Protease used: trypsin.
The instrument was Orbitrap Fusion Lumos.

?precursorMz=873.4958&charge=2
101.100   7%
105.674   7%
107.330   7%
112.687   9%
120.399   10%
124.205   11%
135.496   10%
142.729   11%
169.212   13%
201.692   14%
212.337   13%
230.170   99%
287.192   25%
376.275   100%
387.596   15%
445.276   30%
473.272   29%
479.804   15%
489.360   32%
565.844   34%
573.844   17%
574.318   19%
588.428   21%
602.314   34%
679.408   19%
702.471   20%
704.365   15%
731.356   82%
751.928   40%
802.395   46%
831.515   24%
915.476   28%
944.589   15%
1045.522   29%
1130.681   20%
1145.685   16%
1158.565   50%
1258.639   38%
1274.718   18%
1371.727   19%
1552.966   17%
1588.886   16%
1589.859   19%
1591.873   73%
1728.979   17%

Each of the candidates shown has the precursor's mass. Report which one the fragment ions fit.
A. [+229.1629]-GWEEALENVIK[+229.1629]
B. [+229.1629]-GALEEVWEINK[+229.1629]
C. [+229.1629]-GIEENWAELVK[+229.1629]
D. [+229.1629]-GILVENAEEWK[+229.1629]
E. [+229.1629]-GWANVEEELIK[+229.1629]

The peptide is [+229.1629]-GWEEALENVIK[+229.1629] (A). Count the b and y ions that match: 13 for A, 2 for B, 4 for C, 2 for D and 4 for E.

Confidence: 0.99
Peak annotations: 376.275 = y1, 489.360 = y2, 588.428 = y3, 702.471 = y4, 831.515 = y5, 944.589 = y6, 287.192 = b1, 473.272 = b2, 602.314 = b3, 731.356 = b4, 802.395 = b5, 915.476 = b6, 1158.565 = b8, 445.276 = a2, 574.318 = a3, 230.170 = cleaved tag